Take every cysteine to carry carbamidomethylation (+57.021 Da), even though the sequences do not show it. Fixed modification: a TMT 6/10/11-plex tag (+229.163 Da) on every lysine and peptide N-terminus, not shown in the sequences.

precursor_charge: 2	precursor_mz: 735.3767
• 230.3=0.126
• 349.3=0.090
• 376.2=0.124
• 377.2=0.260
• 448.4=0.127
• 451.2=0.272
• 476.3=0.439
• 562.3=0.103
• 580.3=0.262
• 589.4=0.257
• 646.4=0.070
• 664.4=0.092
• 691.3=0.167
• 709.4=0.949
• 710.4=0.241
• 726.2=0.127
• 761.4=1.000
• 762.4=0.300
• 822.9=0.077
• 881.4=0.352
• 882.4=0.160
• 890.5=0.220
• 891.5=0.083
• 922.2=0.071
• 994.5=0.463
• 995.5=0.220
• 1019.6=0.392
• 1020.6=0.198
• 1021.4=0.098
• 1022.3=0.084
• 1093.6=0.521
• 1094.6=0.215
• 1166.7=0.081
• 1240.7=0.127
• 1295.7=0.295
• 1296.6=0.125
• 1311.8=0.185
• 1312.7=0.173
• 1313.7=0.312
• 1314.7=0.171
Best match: FVIGDEEFER, probability 99%
Chemical formula: C64[13C]4H101N14[15N]O21
Calculated mass: 1468.7401 Da
Bonds covered: 9 of 9
From protein: S-adenosylmethionine-dependent nucleotide dehydratase RSAD2 (RSAD2, Q8WXG1)
Protein's organism: Homo sapiens
Peak assignments:
a_1	349.3
b_1	377.2
a_2	448.4
y_3	451.2
b_2	476.3
y_4-18	562.3
y_4	580.3
b_3	589.4
b_4	646.4
y_5-18	691.3
y_5	709.4
y_5 isotope	710.4
precursor-18^2	726.2
b_5	761.4
b_5 isotope	762.4
y_7	881.4
y_7 isotope	882.4
b_6	890.5
b_6 isotope	891.5
y_8	994.5
y_8 isotope	995.5
b_7	1019.6
b_7 isotope	1020.6
y_9	1093.6
y_9 isotope	1094.6
b_8	1166.7
b_9	1295.7
b_9 isotope	1296.6

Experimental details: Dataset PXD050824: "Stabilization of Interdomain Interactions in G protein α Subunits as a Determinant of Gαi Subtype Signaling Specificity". The sample was sourced from Homo sapiens. Enzyme used for proteolysis: trypsin. Measured on Orbitrap Fusion (CID). Fragment tolerance: 0.5 m/z.